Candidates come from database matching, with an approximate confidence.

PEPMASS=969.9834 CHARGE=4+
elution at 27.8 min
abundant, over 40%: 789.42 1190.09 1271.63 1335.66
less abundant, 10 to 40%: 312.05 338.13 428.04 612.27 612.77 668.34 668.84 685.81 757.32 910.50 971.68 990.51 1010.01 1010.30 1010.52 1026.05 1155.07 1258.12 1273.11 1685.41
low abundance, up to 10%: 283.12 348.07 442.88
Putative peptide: LM[+15.9949]DDRTPSYQFVPIRVTGTNAYPTFSNPANFNVK, probability 60%
Assigned peaks:
b10++: 612.27
y12++: 668.34
y12++ iso1: 668.84
b11++: 685.81
y7+: 789.42
y9+: 990.51
b17-NH3++: 1010.01
b17-NH3++ iso1: 1010.52
b21++: 1190.09
b22++: 1271.63
y12+: 1335.66

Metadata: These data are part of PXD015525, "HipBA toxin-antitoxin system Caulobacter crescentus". The material is from Caulobacter vibrioides NA1000. Sample conditions: strain: NA1000; material: cells; genotype: wild type; time: exponential phase; medium: PYE; extract: SCX fraction, IMAC phosphopeptide enrichment. Protein digestion was performed with trypsin. Mass spectrometer: Q Exactive. Fragmentation method: HCD.